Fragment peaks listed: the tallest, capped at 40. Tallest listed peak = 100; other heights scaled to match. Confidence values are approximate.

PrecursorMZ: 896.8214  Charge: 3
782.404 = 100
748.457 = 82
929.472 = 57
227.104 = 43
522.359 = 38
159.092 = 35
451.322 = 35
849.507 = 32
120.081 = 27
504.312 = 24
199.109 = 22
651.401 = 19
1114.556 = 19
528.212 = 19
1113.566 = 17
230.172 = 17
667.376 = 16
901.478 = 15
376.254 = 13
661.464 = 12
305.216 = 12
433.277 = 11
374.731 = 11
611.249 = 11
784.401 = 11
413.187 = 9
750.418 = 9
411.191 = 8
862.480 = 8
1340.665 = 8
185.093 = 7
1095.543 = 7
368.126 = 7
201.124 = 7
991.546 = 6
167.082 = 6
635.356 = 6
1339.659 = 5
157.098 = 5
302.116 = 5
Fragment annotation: 451.322: y1; 661.464: y3; 433.277: b1; 635.356: b3; 862.480: b5; 120.081: imm. F; 305.216: whole tag
Shortlist:
1) [+304.2071]-QMANLQNTDVFIC[+57.0215]TSPIK[+304.2071] | probable, 90%
Monoisotopic mass: 2687.4272 Da
Precursor mass error: +5.6 ppm
Intensity explained: 14%
Backbone bonds with an ion: 5 of 17
Protein match: 5'(3')-deoxyribonucleotidase, mitochondrial (Nt5m, Q8VCE6)
Residues: 109-126
Residues whose order the peaks leave open: M2-A3, N4-L5, Q6-S15, P16-I17

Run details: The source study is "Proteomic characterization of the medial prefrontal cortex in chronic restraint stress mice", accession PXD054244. In terms of species, the sample is from Mus musculus. Medial prefrontal cortex lysed in SDS buffer with protease inhibitors, reduced with DTT, alkylated with iodoacetamide, acetone precipitated, digested, TMT labelled; LC-MS/MS on Orbitrap Fusion Lumos. Experimental condition: material: medial prefrontal cortex. Enzyme used for proteolysis: trypsin. Mass spectrometer used: Orbitrap Fusion Lumos.